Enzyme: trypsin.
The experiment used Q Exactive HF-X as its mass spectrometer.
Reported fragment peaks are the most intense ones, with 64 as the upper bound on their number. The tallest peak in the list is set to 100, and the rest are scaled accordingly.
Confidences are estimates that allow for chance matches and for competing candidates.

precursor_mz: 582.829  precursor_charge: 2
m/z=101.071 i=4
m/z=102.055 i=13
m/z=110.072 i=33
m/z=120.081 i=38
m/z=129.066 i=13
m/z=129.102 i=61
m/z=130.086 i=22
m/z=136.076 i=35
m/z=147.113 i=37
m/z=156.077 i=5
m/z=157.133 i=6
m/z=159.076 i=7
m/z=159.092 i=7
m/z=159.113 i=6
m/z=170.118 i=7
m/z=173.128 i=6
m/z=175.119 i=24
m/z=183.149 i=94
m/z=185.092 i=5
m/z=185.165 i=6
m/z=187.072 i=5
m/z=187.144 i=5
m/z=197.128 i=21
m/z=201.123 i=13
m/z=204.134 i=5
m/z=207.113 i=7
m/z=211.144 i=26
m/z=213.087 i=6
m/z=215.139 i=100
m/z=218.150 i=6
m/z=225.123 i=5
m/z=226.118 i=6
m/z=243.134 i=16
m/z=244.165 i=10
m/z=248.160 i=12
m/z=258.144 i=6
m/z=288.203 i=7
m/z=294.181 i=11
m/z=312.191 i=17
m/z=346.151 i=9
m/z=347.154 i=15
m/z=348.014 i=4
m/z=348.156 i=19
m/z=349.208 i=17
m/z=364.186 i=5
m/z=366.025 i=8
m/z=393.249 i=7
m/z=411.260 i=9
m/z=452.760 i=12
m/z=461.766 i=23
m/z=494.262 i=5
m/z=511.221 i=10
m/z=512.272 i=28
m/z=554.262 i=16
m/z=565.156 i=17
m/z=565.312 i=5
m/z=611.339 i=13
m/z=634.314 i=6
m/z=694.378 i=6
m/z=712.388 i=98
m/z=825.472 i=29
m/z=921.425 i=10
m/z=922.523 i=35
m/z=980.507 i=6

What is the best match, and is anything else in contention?
EIPITVYTTK
Probability correct: 99%

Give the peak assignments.
147.113	y1
248.160	y2
349.208	y3
512.272	y4
611.339	y5
712.388	y6
825.472	y7
922.523	y8
461.766	y8 2+
243.134	b2
129.102	y1-H2O
130.086	y1-NH3
494.262	y4-H2O
694.378	y6-H2O
452.760	y8-H2O 2+
225.123	b2-H2O
102.055	a1
215.139	a2
312.191	a3
173.128	int. TV-CO
183.149	int. IP-CO
201.123	int. TV
211.144	int. IP
364.186	int. TVY
411.260	int. PITV
136.076	immonium Y

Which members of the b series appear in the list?
b2.

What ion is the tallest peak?
The peak at m/z 215.139 belongs to a2, i.e. the first 2 residues (EI), charge 1+, minus CO.